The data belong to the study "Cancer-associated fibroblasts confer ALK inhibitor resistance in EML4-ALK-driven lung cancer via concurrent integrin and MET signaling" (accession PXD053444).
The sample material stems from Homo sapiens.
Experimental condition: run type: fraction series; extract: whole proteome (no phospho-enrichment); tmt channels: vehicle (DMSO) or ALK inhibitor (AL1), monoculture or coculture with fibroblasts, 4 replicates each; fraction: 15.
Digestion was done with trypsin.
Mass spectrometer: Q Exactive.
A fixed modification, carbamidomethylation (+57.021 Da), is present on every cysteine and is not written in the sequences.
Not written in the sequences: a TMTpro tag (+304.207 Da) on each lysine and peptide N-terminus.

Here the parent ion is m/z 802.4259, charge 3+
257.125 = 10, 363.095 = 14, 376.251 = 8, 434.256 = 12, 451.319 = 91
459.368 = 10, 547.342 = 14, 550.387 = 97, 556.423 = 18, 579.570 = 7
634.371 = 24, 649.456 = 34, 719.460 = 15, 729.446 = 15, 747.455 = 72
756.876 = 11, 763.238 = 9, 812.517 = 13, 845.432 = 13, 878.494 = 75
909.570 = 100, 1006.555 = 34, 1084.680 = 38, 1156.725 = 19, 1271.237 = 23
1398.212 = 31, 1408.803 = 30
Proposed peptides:
  EISIMQQCDSPYVVK (near certain)
Modifications: only the fixed ones | Cleavages seen: 11 of 14 | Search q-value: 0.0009 | From protein: Serine/threonine-protein kinase 3 (STK3, Q13188) | Position in protein: 70-84 | Protein's organism: Homo sapiens | Neutral mass: 2404.256 Da
Matched peaks: y5 at 909.570; y2 at 550.387; y1 at 451.319; b5 at 878.494; b4 at 747.455; b6 at 1006.555; y3 at 649.456; b3 at 634.371; b4-H2O at 729.446; a4 at 719.460; internal CDS at 363.095; b2 at 547.342; y4 at 812.517; b1 at 434.256; internal QQ at 257.125